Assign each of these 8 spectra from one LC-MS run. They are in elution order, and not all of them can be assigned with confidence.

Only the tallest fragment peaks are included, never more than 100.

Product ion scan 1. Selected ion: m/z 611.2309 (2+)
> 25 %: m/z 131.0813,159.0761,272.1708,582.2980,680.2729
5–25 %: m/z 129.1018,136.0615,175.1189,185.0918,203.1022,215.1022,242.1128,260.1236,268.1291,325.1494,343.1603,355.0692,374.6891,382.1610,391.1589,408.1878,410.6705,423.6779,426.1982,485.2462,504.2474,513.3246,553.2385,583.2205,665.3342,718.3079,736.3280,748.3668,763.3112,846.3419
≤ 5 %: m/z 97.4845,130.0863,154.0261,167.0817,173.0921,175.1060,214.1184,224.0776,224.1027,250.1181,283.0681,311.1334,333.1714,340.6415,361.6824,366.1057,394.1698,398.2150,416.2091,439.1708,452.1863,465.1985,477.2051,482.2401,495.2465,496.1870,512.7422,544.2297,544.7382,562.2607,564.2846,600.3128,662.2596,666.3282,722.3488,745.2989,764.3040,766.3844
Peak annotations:
* 175.1189 = y1 +R
* 272.1708 = y2 +P
* 439.1708 = y3 +S[+79.9663]
* 496.1870 = y4 +G
* 583.2205 = y5 +S
* 680.2729 = y6 +P
* 340.6415 = y6 2+
* 159.0761 = b2 +SA
* 260.1236 = b3 +T
* 398.2150 = y4-H3PO4
* 485.2462 = y5-H3PO4
* 582.2980 = y6-H3PO4
* 662.2596 = y6-H2O
* 763.3112 = y7-H3PO4
* 382.1610 = y7-H3PO4 2+
* 242.1128 = b3-H2O
* 343.1603 = b4-H2O
* 131.0813 = a2
* 167.0817 = int(PS-H2O)
* 173.0921 = int(AT)
* 175.1060 = int(TT-CO)
* 185.0918 = int(PS)
* 203.1022 = int(TT)
* 283.0681 = int(TT[+79.9663])
* 366.1057 = int(T[+79.9663]PS)
Hits:
* SATTT[+79.9663]PSGS[+79.9663]PR 75%
* SAT[+79.9663]TTPSGS[+79.9663]PR 15%
* SATT[+79.9663]TPSGS[+79.9663]PR 10%
Too few site-determining ions to place the modification firmly.

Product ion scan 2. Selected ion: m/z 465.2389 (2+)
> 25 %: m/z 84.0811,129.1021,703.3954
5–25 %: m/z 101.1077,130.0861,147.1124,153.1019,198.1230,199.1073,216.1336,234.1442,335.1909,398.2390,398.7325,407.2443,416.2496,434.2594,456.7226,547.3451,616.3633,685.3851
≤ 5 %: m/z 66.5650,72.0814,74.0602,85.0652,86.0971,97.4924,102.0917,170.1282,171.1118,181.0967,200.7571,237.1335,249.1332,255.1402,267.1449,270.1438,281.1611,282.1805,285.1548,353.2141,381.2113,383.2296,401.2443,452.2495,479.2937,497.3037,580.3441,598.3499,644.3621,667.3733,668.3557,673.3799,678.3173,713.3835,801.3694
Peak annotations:
* 147.1124 = y1 +K
* 234.1442 = y2 +S
* 335.1909 = y3 +T
* 434.2594 = y4 +V
* 547.3451 = y5 +L
* 801.3694 = y7 +SS[+79.9663]
* 216.1336 = b2 +KS
* 129.1021 = y1-H2O
* 130.0861 = y1-NH3
* 616.3633 = y6-H3PO4
* 703.3954 = y7-H3PO4
* 198.1230 = b2-H2O
* 199.1073 = b2-NH3
* 285.1548 = b3-H3PO4
* 398.2390 = b4-H3PO4
* 497.3037 = b5-H3PO4
* 598.3499 = b6-H3PO4
* 678.3173 = b6-H2O
* 685.3851 = b7-H3PO4
* 101.1077 = a1
* 416.2496 = parent-H3PO4 2+
* 456.7226 = parent-NH3 2+
* 72.0814 = immonium V
* 74.0602 = immonium T
* 84.0811 = immonium K-NH3
* 86.0971 = immonium L/I
Hits:
* KSS[+79.9663]LVTSK 95%
Modifications: phosphorylation on S3
Bond coverage: 7 of 7
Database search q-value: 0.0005

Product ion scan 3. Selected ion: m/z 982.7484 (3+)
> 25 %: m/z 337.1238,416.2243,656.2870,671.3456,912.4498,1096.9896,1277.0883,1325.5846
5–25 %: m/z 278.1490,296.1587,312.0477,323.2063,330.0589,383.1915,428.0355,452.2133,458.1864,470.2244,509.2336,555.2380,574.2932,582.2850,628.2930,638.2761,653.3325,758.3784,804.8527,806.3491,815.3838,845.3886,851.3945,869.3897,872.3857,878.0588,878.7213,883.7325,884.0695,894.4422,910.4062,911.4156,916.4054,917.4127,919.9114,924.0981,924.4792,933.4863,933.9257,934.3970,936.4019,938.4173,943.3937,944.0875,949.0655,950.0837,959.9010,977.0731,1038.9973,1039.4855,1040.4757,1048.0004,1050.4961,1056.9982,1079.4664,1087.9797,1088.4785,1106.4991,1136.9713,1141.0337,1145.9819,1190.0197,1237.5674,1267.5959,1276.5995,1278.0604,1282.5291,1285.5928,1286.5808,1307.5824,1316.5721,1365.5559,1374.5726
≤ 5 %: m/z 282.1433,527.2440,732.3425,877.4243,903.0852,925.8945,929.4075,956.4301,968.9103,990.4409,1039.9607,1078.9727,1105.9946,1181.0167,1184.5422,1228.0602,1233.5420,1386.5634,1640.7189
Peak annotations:
* 416.2243 = y4
* 574.2932 = y6 +GT
* 671.3456 = y7 +P
* 758.3784 = y8 +S
* 912.4498 = y10 +PG
* 1145.9819 = y22 2+
* 1282.5291 = y25 2+ +SGE
* 1374.5726 = y27 2+ +PS
* 949.0655 = y28 3+ +P
* 296.1587 = b3 +TPP
* 383.1915 = b4 +S
* 470.2244 = b5 +S
* 527.2440 = b6 +G
* 656.2870 = b7 +E
* 1237.5674 = b13
* 934.3970 = b18 2+
* 1386.5634 = b28 2+
* 653.3325 = y7-H2O
* 894.4422 = y10-H2O
* 806.3491 = y16-H3PO4 2+
* 1096.9896 = y22-H3PO4 2+
* 1136.9713 = y22-H2O 2+
* 1190.0197 = y24-H3PO4 2+
* 1233.5420 = y25-H3PO4 2+
* 1325.5846 = y27-H3PO4 2+
* 1365.5559 = y27-H2O 2+
* 278.1490 = b3-H2O
* 452.2133 = b5-H2O
* 509.2336 = b6-H2O
* 638.2761 = b7-H2O
* 732.3425 = b15-NH3 2+
* 968.9103 = b19-H3PO4 2+
* 628.2930 = a7
* 950.0837 = parent-H3PO4 3+
* 977.0731 = parent-NH3 3+
* 282.1433 = int(PPS)
* 323.2063 = int(PPK)
* 458.1864 = int(PSSGE)
* 555.2380 = int(PPSSGE)
* 582.2850 = int(PPKSGD)
Hits:
* TPPSSGEPPKSGDRSGYS[+79.9663]S[+79.9663]PGSPGTPGSR 45%
* TPPSSGEPPKSGDRS[+79.9663]GYSS[+79.9663]PGSPGTPGSR 30%
* TPPSSGEPPKSGDRSGY[+79.9663]SS[+79.9663]PGSPGTPGSR 20%
Too few site-determining ions to place the modification firmly.

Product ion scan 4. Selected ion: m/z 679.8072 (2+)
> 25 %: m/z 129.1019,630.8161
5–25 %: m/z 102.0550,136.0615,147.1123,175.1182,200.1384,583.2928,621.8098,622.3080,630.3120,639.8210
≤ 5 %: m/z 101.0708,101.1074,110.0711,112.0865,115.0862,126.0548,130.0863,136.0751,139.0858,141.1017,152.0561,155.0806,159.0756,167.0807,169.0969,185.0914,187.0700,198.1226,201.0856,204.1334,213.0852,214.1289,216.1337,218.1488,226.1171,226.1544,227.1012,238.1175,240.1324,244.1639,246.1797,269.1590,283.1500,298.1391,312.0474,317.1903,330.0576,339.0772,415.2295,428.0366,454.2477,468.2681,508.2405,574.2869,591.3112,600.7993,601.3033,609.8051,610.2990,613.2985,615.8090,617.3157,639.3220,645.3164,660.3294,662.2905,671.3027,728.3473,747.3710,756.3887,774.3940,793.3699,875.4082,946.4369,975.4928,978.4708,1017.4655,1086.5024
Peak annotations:
* 175.1182 = y1 +R
* 317.1903 = y3 +AA
* 454.2477 = y4 +H
* 591.3112 = y5 +H
* 793.3699 = y7 +DS
* 978.4708 = y9 +GK
* 214.1289 = b2 +RG
* 574.2869 = y5-NH3
* 660.3294 = y6-H2O
* 283.1500 = b3-H3PO4
* 468.2681 = b5-H3PO4
* 583.2928 = b6-H3PO4
* 508.2405 = b10-H3PO4 2+
* 1086.5024 = b11-H3PO4
* 630.8161 = parent-H3PO4 2+
* 671.3027 = parent-NH3 2+
* 101.1074 = immonium K
* 110.0711 = immonium H
* 112.0865 = immonium R-NH3
Hits:
* RGS[+79.9663]GKDSHHAAR 85%
* RGSGKDS[+79.9663]HHAAR 10%
Too few site-determining ions to place the modification firmly.
Modifications: phosphorylation on S3
Bond coverage: 7 of 11
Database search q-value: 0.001

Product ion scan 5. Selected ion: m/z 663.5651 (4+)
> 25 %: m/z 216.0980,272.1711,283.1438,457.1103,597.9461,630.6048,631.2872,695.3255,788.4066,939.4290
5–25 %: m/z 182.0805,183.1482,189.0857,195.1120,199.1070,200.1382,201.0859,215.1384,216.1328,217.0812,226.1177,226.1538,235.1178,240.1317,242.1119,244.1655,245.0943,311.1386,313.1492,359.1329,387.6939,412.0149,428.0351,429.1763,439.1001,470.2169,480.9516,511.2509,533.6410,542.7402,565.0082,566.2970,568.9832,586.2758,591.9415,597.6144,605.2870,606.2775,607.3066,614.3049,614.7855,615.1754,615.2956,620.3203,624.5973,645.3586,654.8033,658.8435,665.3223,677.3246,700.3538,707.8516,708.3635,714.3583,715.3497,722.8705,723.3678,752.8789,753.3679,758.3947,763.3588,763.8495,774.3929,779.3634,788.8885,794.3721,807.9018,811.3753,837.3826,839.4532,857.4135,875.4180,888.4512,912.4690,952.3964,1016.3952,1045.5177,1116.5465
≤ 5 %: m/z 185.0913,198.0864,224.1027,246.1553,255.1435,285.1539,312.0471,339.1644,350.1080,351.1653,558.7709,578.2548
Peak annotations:
* 272.1711 = y2 +PR
* 185.0913 = b2 +SP
* 242.1119 = b3 +G
* 313.1492 = b4 +A
* 511.2509 = b6 +PT
* 695.3255 = b8 +PS
* 939.4290 = b10 +PM[+15.9949]
* 255.1435 = y2-NH3
* 658.8435 = y12-H3PO4 2+
* 722.8705 = y13-H3PO4 2+
* 763.3588 = y13-NH3 2+
* 758.3947 = y14-H3PO4 2+
* 224.1027 = b3-H2O
* 677.3246 = b8-H2O
* 875.4180 = b10-CH4SO
* 285.1539 = a4
* 226.1177 = int(PGA)
* 429.1763 = int(PSPM[+15.9949])
* 723.3678 = y13-H3PO4 2+ 13C
Hits:
* SPGAPTPSPM[+15.9949]VAQGTQTPHRPST[+79.9663]PR 45%
* SPGAPTPSPM[+15.9949]VAQGTQT[+79.9663]PHRPSTPR 30%
* SPGAPTPSPM[+15.9949]VAQGT[+79.9663]QTPHRPSTPR 10%
* SPGAPTPSPM[+15.9949]VAQGTQTPHRPS[+79.9663]TPR 5%
Too few site-determining ions to place the modification firmly.

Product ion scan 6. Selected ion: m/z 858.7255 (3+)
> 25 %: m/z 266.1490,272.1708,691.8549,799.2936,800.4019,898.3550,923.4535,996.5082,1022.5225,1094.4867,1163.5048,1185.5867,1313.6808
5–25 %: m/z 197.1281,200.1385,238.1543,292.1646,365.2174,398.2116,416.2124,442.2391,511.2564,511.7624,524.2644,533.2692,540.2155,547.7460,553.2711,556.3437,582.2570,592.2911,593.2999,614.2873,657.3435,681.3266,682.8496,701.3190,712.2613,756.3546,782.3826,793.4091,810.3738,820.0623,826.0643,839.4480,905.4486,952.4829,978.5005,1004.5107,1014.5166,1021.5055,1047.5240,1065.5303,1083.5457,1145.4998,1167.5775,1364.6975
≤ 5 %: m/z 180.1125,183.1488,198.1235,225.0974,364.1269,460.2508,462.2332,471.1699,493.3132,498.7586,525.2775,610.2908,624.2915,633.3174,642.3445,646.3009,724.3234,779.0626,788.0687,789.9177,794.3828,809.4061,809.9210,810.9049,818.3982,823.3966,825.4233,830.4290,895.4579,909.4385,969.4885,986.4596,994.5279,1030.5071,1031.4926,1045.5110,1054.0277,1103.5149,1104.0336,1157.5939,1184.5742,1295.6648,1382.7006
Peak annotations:
* 272.1708 = y2 +PR
* 540.2155 = y4 +TS[+79.9663]
* 712.2613 = y6 +GD
* 799.2936 = y7 +S
* 898.3550 = y8 +V
* 1094.4867 = y10 +PV
* 547.7460 = y10 2+
* 200.1385 = b2 +AK
* 416.2124 = b4 +TD
* 553.2711 = b5 +H
* 610.2908 = b6 +G
* 681.3266 = b7 +A
* 810.3738 = b8 +E
* 923.4535 = b9 +I
* 462.2332 = b9 2+
* 1022.5225 = b10 +V
* 511.7624 = b10 2+
* 1185.5867 = b11 +Y
* 593.2999 = b11 2+
* 1313.6808 = b12 +K
* 657.3435 = b12 2+
* 442.2391 = y4-H3PO4
* 614.2873 = y6-H3PO4
* 701.3190 = y7-H3PO4
* 996.5082 = y10-H3PO4
* 498.7586 = y10-H3PO4 2+
* 1163.5048 = y11-H3PO4
* 582.2570 = y11-H3PO4 2+
* 646.3009 = y12-H3PO4 2+
* 905.4486 = b9-H2O
* 1004.5107 = b10-H2O
* 1167.5775 = b11-H2O
* 1295.6648 = b12-H2O
* 1382.7006 = b13-H3PO4
* 691.8549 = b13-H3PO4 2+
* 789.9177 = b15-H3PO4 2+
* 839.4480 = b16-H3PO4 2+
* 525.2775 = a5
* 895.4579 = a9
* 994.5279 = a10
* 1157.5939 = a11
* 826.0643 = parent-H3PO4 3+
* 197.1281 = int(PV)
* 292.1646 = int(YK)
* 364.1269 = int(S[+79.9663]PV)
Hits:
* AKTDHGAEIVYKS[+79.9663]PVVSGDTS[+79.9663]PR 95%
Modifications: phosphorylation on S13 and phosphorylation on S21
Bond coverage: 16 of 22
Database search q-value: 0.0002

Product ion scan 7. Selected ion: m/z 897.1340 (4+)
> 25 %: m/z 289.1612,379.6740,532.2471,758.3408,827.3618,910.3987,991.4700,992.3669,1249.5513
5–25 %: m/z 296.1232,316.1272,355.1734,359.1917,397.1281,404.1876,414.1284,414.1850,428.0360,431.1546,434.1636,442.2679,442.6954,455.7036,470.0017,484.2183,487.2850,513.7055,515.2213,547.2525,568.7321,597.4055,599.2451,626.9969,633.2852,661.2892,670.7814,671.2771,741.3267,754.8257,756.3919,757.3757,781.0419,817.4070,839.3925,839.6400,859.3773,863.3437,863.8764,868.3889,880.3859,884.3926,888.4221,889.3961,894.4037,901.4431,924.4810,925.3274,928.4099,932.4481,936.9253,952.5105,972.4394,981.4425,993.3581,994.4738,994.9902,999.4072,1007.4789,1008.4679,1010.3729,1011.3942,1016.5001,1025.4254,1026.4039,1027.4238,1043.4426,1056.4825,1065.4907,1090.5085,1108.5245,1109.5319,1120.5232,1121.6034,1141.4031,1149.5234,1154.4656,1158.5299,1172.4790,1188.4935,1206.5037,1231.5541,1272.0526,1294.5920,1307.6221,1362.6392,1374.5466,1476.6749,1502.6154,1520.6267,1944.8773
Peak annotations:
* 289.1612 = y2 +NR
* 404.1876 = y3 +D
* 532.2471 = y4 +Q
* 661.2892 = y5 +E
* 758.3408 = y6 +P
* 379.6740 = y6 2+
* 1141.4031 = y9 +DTS[+79.9663]
* 859.3773 = y22 3+
* 1010.3729 = b8
* 1206.5037 = b10 +PV
* 1520.6267 = b13 +GEQ
* 981.4425 = b17 2+
* 1065.4907 = b19 2+ +PA
* 1158.5299 = b20 2+ +W
* 515.2213 = y4-NH3
* 827.3618 = y7-H3PO4
* 414.1850 = y7-H3PO4 2+
* 928.4099 = y8-H3PO4
* 1043.4426 = y9-H3PO4
* 1172.4790 = y10-H3PO4
* 992.3669 = b8-H2O
* 993.3581 = b8-NH3
* 1108.5245 = b10-H3PO4
* 1188.4935 = b10-H2O
* 1294.5920 = b12-H3PO4
* 1374.5466 = b12-H2O
* 1502.6154 = b13-H2O
* 880.3859 = b15-H2O 2+
* 936.9253 = b16-H2O 2+
* 932.4481 = b17-H3PO4 2+
* 972.4394 = b17-H2O 2+
* 1016.5001 = b19-H3PO4 2+
* 1056.4825 = b19-H2O 2+
* 1109.5319 = b20-H3PO4 2+
* 1149.5234 = b20-H2O 2+
* 1272.0526 = b22-NH3 2+
* 316.1272 = int(WE)
* 355.1734 = int(PAW)
* 431.1546 = int(WED)
* 442.2679 = int(KELA)
* 484.2183 = int(PAWE)
* 599.2451 = int(PAWED)
Hits:
* ETS[+79.9663]PTREEPVGEQKELAPAWEDTS[+79.9663]PEQDNR 80%
* ET[+79.9663]SPTREEPVGEQKELAPAWEDTS[+79.9663]PEQDNR 10%
* ETSPT[+79.9663]REEPVGEQKELAPAWEDTS[+79.9663]PEQDNR 10%
Too few site-determining ions to place the modification firmly.

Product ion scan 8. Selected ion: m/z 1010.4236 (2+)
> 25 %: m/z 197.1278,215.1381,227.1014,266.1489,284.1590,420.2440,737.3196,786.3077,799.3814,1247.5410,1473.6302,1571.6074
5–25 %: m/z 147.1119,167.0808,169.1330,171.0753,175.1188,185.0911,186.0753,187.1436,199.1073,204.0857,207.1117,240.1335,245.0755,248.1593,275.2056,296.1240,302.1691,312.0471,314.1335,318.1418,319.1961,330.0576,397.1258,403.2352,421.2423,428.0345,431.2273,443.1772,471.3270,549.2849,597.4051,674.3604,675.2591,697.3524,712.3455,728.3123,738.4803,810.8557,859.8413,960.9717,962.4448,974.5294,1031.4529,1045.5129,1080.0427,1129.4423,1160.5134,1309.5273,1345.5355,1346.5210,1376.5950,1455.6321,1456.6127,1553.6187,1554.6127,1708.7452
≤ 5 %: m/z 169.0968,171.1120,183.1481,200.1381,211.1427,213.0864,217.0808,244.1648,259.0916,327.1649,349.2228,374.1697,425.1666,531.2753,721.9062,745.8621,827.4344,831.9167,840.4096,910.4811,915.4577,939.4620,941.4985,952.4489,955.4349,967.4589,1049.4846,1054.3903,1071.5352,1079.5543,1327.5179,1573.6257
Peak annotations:
* 147.1119 = y1 +K
* 248.1593 = y2 +T
* 319.1961 = y3 +A
* 420.2440 = y4 +T
* 549.2849 = y5 +E
* 712.3455 = y6 +Y
* 799.3814 = y7 +S
* 962.4448 = y8 +Y
* 1129.4423 = y9 +S[+79.9663]
* 1571.6074 = y13
* 786.3077 = y13 2+
* 859.8413 = y14 2+ +F
* 215.1381 = b2 +IT
* 302.1691 = b3 +S
* 531.2753 = y5-H2O
* 1160.5134 = y10-H3PO4
* 1247.5410 = y11-H3PO4
* 1473.6302 = y13-H3PO4
* 737.3196 = y13-H3PO4 2+
* 810.8557 = y14-H3PO4 2+
* 197.1278 = b2-H2O
* 284.1590 = b3-H2O
* 431.2273 = b4-H2O
* 187.1436 = a2
* 199.1073 = int(PE-CO)
* 217.0808 = int(ES)
* 227.1014 = int(PE)
* 296.1240 = int(PES-H2O)
* 314.1335 = int(PES)
* 374.1697 = int(FPE)
* 443.1772 = int(PESE)
Hits:
* ITSFPESES[+79.9663]YSYETATK 95%
Modifications: phosphorylation on S9
Bond coverage: 12 of 16
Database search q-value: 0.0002

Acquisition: Organisms in this study: Macaca mulatta and Rattus norvegicus. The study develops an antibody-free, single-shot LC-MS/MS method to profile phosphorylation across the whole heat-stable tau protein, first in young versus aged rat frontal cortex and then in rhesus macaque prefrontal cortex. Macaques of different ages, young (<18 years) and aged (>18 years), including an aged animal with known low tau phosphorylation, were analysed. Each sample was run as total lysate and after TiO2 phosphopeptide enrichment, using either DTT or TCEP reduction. Recorded for this sample: material: dorsolateral prefrontal cortex; time: 25.3 years of age; age group: aged; extract: heat-stable fraction, TiO2 phosphopeptide enrichment. The peptides result from digestion with trypsin. Spectra were acquired on Q Exactive.